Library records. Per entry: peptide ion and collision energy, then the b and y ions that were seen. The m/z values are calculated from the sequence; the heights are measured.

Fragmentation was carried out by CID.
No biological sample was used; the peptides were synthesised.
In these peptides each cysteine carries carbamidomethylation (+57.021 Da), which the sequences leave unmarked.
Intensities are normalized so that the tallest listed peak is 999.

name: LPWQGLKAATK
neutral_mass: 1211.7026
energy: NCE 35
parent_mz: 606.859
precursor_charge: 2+
MZ: [211.144, 248.160, 319.198, 390.235, 397.223, 408.751, 412.245, 447.763, 483.282, 501.790, 518.330, 525.282, 533.806, 550.317, 582.303, 631.414, 688.435, 695.388, 816.494, 823.482, 894.520, 965.557, 1002.573, 1066.604]
int: [30, 30, 20, 60, 40, 20, 60, 20, 20, 370, 40, 80, 30, 999, 40, 10, 180, 40, 100, 30, 10, 40, 90, 70]
label: ["b2", "y2", "y3", "y4", "b3", "y8²⁺", "b7²⁺", "b8²⁺", "b9²⁺", "y9²⁺", "y5", "b4", "b10²⁺", "y10²⁺", "b5", "y6", "y7", "b6", "y8", "b7", "b8", "b9", "y9", "b10"]

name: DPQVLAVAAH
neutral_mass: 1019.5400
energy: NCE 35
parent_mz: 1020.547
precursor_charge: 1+
MZ: [397.219, 440.214, 468.257, 553.298, 581.341, 624.335, 680.409, 723.404, 794.441, 808.468, 865.478, 905.520]
int: [40, 40, 50, 80, 50, 280, 40, 480, 569, 50, 859, 999]
label: ["y4", "b4", "y5", "b5", "y6", "b6", "y7", "b7", "b8", "y8", "b9", "y9"]

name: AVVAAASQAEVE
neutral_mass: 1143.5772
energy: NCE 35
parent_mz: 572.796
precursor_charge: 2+
MZ: [171.113, 247.129, 270.181, 341.218, 376.171, 412.255, 447.209, 483.293, 662.299, 698.383, 733.336, 769.420, 804.373, 875.411, 898.463, 974.479, 997.531]
int: [31, 307, 123, 108, 46, 323, 138, 968, 861, 123, 400, 92, 123, 323, 615, 15, 999]
label: ["b2", "y2", "b3", "b4", "y3", "b5", "y4", "b6", "y6", "b8", "y7", "b9", "y8", "y9", "b10", "y10", "b11"]

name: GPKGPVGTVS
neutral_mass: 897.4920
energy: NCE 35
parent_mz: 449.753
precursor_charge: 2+
MZ: [205.118, 283.176, 340.198, 347.698, 363.187, 372.716, 397.232, 536.319, 559.309, 593.341, 616.330, 694.388, 793.457]
int: [141, 179, 77, 128, 115, 115, 999, 192, 230, 26, 141, 295, 51]
label: ["y2", "b3", "b4", "b8²⁺", "y4", "y8²⁺", "b9²⁺", "b6", "y6", "b7", "y7", "b8", "b9"]

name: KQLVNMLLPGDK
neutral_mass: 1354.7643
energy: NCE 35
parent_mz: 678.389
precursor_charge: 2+
MZ: [257.161, 262.140, 319.161, 370.245, 416.214, 469.313, 470.786, 529.298, 583.356, 605.337, 614.342, 642.382, 714.397, 773.423, 827.481, 887.466, 940.565, 986.534, 1037.618, 1094.639, 1099.618, 1209.666, 1227.677]
int: [20, 40, 30, 30, 999, 80, 20, 190, 30, 170, 60, 100, 40, 90, 120, 260, 769, 180, 20, 20, 300, 80, 290]
label: ["b2", "y2", "y3", "b3", "y4", "b4", "b8²⁺", "y5", "b5", "b11²⁺", "y11²⁺", "y6", "b6", "y7", "b7", "y8", "b8", "y9", "b9", "b10", "y10", "b11", "y11"]

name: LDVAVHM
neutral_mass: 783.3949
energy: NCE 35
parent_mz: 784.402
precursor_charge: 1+
MZ: [287.117, 328.187, 386.186, 399.224, 457.223, 498.292, 556.291, 635.351, 671.318]
int: [659, 60, 110, 100, 70, 140, 619, 999, 70]
label: ["y2", "b3", "y3", "b4", "y4", "b5", "y5", "b6", "y6"]

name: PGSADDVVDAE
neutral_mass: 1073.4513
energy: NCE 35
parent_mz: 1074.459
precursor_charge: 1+
MZ: [428.178, 543.205, 642.273, 741.341, 762.315, 833.352, 856.368, 920.384, 927.405, 977.406]
int: [340, 290, 220, 440, 20, 10, 999, 20, 360, 20]
label: ["b5", "b6", "b7", "b8", "y7", "y8", "b9", "y9", "b10", "y10"]

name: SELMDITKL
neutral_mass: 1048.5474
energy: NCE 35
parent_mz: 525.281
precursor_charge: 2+
MZ: [217.082, 260.197, 330.166, 361.245, 417.244, 459.734, 461.206, 474.329, 481.765, 576.233, 589.356, 689.317, 720.396, 790.365, 833.480, 918.460]
int: [460, 170, 280, 160, 100, 999, 210, 110, 20, 140, 350, 300, 450, 539, 829, 659]
label: ["b2", "y2", "b3", "y3", "y7²⁺", "b8²⁺", "b4", "y4", "y8²⁺", "b5", "y5", "b6", "y6", "b7", "y7", "b8"]

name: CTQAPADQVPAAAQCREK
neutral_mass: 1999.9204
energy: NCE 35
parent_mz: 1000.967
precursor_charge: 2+
MZ: [390.144, 461.181, 515.759, 558.234, 592.287, 629.271, 720.346, 744.298, 770.880, 791.383, 806.399, 862.420, 863.393, 870.428, 872.357, 920.952, 927.915, 933.457, 971.425, 1030.510, 1129.578, 1139.515, 1210.552, 1257.637, 1281.589, 1372.664, 1443.701, 1540.754, 1611.791]
int: [70, 120, 20, 10, 50, 100, 80, 120, 260, 140, 100, 160, 50, 20, 50, 30, 30, 40, 150, 999, 120, 20, 40, 440, 20, 60, 10, 290, 20]
label: ["b3", "b4", "y9²⁺", "b5", "y4", "b6", "y5", "b7", "y14²⁺", "y6", "y15²⁺", "y7", "b16²⁺", "y16²⁺", "b8", "y17²⁺", "b17²⁺", "y8", "b9", "y9", "y10", "b11", "b12", "y11", "b13", "y12", "y13", "y14", "y15"]

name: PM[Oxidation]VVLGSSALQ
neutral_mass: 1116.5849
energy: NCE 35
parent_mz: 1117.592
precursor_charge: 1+
MZ: [344.164, 443.232, 505.262, 556.316, 562.283, 613.338, 675.367, 700.370, 774.436, 787.402, 858.439, 873.504, 971.523, 1020.539]
int: [90, 230, 20, 260, 70, 100, 260, 110, 70, 100, 420, 60, 999, 10]
label: ["b3", "b4", "y5", "b5", "y6", "b6", "y7", "b7", "y8", "b8", "b9", "y9", "b10", "y10"]